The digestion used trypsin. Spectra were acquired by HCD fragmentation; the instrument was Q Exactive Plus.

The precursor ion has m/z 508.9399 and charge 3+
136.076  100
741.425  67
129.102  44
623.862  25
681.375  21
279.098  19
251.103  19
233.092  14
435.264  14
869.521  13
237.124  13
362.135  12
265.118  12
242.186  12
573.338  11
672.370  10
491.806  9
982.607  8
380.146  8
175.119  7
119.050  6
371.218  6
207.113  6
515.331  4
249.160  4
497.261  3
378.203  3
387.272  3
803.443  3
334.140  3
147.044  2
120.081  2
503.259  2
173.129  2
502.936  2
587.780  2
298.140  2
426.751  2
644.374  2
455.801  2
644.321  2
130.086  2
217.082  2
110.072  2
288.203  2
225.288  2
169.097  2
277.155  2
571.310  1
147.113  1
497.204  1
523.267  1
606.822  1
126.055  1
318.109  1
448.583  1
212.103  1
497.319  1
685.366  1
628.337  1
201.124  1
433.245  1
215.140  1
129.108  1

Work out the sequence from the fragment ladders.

For the precursor at m/z 508.9399 in charge state 3+, the neutral mass is 1523.798 Da.

y ladder as read from the C-terminus, with water plus a proton (19.018) as the base:
y1 175.119: +156.101 = R
y2 288.203: +113.084 = L/I
y3 387.272: +99.069 = V
y4 515.331: +128.059 = Q
y5 644.374: +129.043 = E
y6 741.425: +97.051 = P
y7 869.521: +128.096 = K
y8 982.607: +113.086 = L/I
Step from the final y ion to the whole peptide (MH+): 542.20 = residues left unassigned

b ions in order from the N-terminus, measured from a proton (1.007):
b2 279.098: +278.091 = a gap that could be D + Y, or F + M, or M + M(+15.99)
b3 380.146: +101.048 = T

From b 380.146, y 982.607 and the neutral mass: 163.06 = Y

What the steps support is [gap 278.091]TYLKPEQVLR; they leave the rest open. L stands for leucine or isoleucine, which have the same mass.

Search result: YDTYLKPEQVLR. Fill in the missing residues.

YD accounts for the 278.091 gap (calc. 278.090).
The peptide's calculated mass is 1523.798 Da.

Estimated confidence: 99%
Matched peaks: 136.076 (imm Y), 741.425 (y6+), 623.862 (y10++), 681.375 (y11++), 279.098 (b2+), 251.103 (a2+), 435.264 (y7++), 869.521 (y7+), 237.124 (int TY-CO), 362.135 (b3-H2O+), 265.118 (int TY), 242.186 (int LK), 573.338 (y9++), 672.370 (y11-H2O++), 491.806 (y8++), 982.607 (y8+), 380.146 (b3+), 175.119 (y1+), 371.218 (y6++), 515.331 (y4+), 249.160 (int YL-CO), 378.203 (int TYL), 387.272 (y3+), 502.936 (prec-H2O+++), 426.751 (y7-NH3++), 644.374 (y5+), 217.082 (int DT), 288.203 (y2+), 277.155 (int YL), 497.319 (y4-H2O+)